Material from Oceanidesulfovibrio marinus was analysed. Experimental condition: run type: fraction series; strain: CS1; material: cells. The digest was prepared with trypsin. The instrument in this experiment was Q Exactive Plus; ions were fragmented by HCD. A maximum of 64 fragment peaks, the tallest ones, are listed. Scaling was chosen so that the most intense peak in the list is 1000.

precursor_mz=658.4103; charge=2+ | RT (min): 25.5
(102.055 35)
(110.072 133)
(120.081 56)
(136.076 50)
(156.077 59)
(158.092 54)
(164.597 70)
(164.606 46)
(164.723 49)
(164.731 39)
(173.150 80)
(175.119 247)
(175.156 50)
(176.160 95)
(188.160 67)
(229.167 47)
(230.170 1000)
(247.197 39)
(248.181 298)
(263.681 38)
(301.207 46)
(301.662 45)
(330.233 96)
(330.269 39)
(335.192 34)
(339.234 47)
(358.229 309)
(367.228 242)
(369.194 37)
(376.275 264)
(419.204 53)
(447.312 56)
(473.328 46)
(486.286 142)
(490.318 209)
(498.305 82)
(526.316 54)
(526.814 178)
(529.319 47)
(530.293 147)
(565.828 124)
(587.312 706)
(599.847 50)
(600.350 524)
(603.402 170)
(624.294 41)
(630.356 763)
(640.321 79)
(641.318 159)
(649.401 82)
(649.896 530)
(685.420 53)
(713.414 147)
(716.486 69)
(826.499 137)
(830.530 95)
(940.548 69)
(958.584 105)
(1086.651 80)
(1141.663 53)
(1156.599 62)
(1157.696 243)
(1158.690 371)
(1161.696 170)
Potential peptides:
1. [TMT6plex]-QQNLLNK[TMT6plex] (secure)
PTMs: a TMT 6/10/11-plex tag on the N-terminus and a TMT 6/10/11-plex tag on K7
Chemical formula: C52[13C]8H104N14[15N]2O16
Monoisotopic mass: 1314.8025 Da
Explained intensity: 36%
Bonds covered: 6 of 6
Measured neutral mass: 1314.806 Da
Matched peaks:
230.170  cleaved tag
330.233  a1
358.229  b1
376.275  y1
486.286  b2
490.318  y2
603.402  y3
649.401  precursor-18^2
649.896  precursor-17^2
685.420  a4
713.414  b4
716.486  y4
826.499  b5
830.530  y5
940.548  b6
958.584  y6